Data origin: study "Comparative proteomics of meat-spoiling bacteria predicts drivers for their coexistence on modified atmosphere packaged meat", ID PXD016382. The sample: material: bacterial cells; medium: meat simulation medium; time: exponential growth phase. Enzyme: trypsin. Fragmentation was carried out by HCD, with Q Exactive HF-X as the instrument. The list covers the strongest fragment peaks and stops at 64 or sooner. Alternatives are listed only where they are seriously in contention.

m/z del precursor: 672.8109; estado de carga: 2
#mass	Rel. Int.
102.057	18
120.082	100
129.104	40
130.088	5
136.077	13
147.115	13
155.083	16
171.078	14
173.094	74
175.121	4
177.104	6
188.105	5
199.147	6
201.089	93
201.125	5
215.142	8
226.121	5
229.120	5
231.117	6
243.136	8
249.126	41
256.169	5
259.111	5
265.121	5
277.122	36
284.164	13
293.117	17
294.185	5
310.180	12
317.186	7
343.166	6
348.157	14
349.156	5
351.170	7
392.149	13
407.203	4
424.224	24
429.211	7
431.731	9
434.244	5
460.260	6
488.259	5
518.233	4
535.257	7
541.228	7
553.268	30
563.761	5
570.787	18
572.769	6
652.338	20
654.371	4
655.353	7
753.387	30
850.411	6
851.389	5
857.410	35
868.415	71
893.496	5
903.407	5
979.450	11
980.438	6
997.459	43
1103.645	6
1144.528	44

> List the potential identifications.
AEFEDTVENYK [99%]

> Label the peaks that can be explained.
{"imm F": 120.082, "b2": 201.089, "a2": 173.094, "y7": 868.415, "y9": 1144.528, "y8": 997.459, "internal-EF-CO": 249.126, "y1-H2O": 129.104, "internal-EF": 277.122, "y4": 553.268, "y6": 753.387, "y3": 424.224, "y5": 652.338, "imm E": 102.057, "b3": 348.157, "y1": 147.115, "internal-FED": 392.149, "imm Y": 136.077, "y2": 310.180, "y8-H2O": 979.450, "y4-H2O": 535.257, "y7-H2O": 850.411, "y8-NH3": 980.438, "y9 2+": 572.769, "internal-VEN": 343.166, "y1-NH3": 130.088, "internal-TV": 201.125, "y9-H2O 2+": 563.761, "internal-VE": 229.120, "y7-NH3": 851.389, "internal-EF-H2O": 259.111}

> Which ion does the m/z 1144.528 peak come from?
m/z 1144.528 = y9; the last 9 residues (FEDTVENYK), charge 1+.

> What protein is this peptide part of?
Chemotaxis protein (KII88_09405, A0AB35G1P0, Leuconostoc gelidum), residues 59 to 69.